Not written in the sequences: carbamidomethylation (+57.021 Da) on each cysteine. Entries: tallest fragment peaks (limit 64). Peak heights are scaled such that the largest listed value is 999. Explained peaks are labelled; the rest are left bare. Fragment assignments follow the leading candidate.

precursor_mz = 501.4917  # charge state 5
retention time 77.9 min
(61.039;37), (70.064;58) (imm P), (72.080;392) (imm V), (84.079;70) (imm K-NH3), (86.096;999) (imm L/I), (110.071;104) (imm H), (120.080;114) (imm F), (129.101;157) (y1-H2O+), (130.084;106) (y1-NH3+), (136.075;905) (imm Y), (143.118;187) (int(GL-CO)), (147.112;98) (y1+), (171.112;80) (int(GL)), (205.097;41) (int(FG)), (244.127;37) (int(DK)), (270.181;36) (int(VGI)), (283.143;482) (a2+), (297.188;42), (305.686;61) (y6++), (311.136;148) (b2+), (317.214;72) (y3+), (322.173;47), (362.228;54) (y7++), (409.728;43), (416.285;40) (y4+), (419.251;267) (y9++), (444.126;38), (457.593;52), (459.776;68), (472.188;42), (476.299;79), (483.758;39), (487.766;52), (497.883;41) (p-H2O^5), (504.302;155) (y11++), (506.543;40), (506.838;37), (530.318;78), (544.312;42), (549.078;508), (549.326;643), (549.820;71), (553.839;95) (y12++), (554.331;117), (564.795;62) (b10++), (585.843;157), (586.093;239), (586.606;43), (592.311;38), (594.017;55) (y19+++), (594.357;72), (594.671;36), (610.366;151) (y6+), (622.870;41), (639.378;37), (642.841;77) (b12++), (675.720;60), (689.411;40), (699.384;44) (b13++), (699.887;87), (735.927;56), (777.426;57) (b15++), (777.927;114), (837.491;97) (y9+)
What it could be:
  YFGLDKPGLHVGIVGLGGLGHVAVK 0.99
PTMs: none
Calculated monoisotopic mass: 2502.4111 Da
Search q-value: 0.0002
Observed mass: 2502.422 Da
Order not shown by the fragments: Y1-F2, G3-K6, P7-H10, V11-G12, G20-H21, A23-V24

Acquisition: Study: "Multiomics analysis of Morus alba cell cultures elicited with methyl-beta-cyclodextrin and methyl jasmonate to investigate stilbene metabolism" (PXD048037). Source species: Morus alba. The sample: material: suspension culture cells; extract: total protein, phenol extraction, tryptic digest. The protease here was trypsin. Spectra were acquired by CID fragmentation; the instrument was 6550 iFunnel Q-TOF LC/MS.